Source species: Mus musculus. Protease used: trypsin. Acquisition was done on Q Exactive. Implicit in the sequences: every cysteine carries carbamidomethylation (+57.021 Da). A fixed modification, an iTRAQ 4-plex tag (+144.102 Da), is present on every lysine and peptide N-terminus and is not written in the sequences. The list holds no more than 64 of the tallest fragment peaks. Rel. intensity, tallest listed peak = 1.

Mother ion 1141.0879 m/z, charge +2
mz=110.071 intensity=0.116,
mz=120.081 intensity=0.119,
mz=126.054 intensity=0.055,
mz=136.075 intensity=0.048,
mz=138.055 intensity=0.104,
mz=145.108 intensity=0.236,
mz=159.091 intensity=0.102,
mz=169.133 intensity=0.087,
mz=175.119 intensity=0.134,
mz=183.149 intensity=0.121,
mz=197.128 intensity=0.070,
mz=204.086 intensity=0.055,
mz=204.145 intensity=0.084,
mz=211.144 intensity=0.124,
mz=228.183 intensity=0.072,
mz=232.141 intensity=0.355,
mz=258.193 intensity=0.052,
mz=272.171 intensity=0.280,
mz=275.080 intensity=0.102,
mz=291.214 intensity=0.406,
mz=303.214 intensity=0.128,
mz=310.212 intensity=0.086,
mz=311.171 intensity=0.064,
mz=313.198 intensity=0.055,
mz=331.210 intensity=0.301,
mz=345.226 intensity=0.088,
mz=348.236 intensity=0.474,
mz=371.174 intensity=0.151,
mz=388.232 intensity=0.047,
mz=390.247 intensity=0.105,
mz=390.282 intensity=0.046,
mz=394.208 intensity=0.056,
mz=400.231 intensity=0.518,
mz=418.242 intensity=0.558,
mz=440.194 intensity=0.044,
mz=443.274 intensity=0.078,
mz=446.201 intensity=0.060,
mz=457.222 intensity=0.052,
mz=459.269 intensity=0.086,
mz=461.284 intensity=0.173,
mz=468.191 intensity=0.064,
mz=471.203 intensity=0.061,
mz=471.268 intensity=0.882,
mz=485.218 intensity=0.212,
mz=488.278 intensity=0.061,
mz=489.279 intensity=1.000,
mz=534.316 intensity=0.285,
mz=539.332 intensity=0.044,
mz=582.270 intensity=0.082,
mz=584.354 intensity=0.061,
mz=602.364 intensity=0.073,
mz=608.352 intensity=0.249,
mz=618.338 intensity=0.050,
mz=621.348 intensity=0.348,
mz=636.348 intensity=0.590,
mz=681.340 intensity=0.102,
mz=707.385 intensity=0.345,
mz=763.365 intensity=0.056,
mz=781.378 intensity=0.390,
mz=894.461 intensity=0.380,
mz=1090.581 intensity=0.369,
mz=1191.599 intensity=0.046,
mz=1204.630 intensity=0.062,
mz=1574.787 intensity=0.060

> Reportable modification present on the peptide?
Negative.

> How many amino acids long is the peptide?
A total of 18 residues.

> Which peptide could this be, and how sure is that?
1) SVSAFAPICNPVLCSWGK - 0.99

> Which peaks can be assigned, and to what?
- y1 +K, 291.214
- y2 +G, 348.236
- y3 +W, 534.316
- y4 +S, 621.348
- y5 +C, 781.378
- y6 +L, 894.461
- y8 +PV, 1090.581
- y9 +N, 1204.630
- y12 +PIC, 1574.787
- b1 +S, 232.141
- b2 +V, 331.210
- b3 +S, 418.242
- b4 +A, 489.279
- b5 +F, 636.348
- b6 +A, 707.385
- b10, 1191.599
- y5-H2O, 763.365
- b2-H2O, 313.198
- b3-H2O, 400.231
- b4-H2O, 471.268
- b5-H2O, 618.338
- a1, 204.145
- a2, 303.214
- a3, 390.247
- a4, 461.284
- a5, 608.352
- PV-CO internal, 169.133
- PI-CO internal, 183.149
- PV internal, 197.128
- PI internal, 211.144
- CN internal, 275.080
- PVL internal, 310.212
- NPV internal, 311.171
- PIC internal, 371.174
- CNPV internal, 471.203
- PICN internal, 485.218
- PICNP internal, 582.270
- PICNPV internal, 681.340
- Imm-F, 120.081
- Imm-W, 159.091
- whole tag, 145.108